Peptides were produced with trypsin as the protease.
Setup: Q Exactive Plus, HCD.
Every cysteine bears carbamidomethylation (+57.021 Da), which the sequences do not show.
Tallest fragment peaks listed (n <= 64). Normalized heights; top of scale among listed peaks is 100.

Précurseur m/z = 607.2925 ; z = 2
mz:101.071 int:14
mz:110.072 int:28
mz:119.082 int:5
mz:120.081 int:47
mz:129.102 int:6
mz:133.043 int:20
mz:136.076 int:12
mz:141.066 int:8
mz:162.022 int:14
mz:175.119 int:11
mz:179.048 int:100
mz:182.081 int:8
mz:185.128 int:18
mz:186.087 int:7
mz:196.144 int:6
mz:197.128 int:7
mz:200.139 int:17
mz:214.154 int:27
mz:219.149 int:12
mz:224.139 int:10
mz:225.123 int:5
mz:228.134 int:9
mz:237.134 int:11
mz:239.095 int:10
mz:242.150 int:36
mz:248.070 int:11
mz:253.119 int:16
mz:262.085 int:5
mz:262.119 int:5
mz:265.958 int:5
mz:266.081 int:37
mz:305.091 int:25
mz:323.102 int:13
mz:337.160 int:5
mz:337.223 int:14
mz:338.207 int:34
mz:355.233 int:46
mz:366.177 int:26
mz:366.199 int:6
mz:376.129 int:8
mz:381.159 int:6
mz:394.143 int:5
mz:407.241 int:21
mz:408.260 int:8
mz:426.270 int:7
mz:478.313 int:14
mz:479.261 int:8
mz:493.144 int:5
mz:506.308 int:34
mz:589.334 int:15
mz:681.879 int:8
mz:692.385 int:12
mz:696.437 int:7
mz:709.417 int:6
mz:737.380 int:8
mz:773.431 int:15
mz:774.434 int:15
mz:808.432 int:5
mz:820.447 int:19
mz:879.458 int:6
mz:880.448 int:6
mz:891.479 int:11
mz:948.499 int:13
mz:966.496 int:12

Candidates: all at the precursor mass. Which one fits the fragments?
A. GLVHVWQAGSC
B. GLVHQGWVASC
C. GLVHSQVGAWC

Option A.

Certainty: very strong, 99%
Labelled peaks: [(179.048, "y1"), (266.081, "y2"), (506.308, "b5"), (110.072, "Imm-H"), (305.091, "y3-H2O"), (407.241, "b4"), (133.043, "Imm-C(cam)"), (820.447, "b7"), (101.071, "Imm-Q"), (478.313, "a5"), (323.102, "y3"), (948.499, "b9"), (692.385, "b6"), (891.479, "b8"), (248.070, "y2-H2O"), (376.129, "y4-H2O"), (394.143, "y4")]